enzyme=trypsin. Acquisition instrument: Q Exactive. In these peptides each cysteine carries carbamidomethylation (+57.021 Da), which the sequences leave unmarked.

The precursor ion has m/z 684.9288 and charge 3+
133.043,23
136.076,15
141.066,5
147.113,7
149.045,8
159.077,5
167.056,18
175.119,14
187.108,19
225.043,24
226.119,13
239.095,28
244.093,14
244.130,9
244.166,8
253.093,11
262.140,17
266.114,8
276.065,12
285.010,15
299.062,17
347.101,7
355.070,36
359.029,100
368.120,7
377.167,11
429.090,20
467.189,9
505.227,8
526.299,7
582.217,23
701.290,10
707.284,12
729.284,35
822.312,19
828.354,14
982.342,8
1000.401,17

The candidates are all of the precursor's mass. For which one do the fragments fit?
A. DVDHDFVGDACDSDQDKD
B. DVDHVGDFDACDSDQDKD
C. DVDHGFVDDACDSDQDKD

DVDHDFVGDACDSDQDKD, choice A. Compare the matched b and y ions: 11 for A, 8 for B and 8 for C.

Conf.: 99%
Annotated peaks:
- immonium C(cam), 133.04
- a(2), 187.11
- internal GDA, 244.09
- y(2)-H2O, 244.13
- y(2), 262.14
- internal DAC, 347.10
- internal DHD, 368.12
- y(3), 377.17
- b(4), 467.19
- y(4), 505.23
- b(5), 582.22
- a(6), 701.29
- y(6), 707.28
- b(6), 729.28
- y(7), 822.31
- b(7), 828.35
- y(8), 982.34
- b(9), 1000.40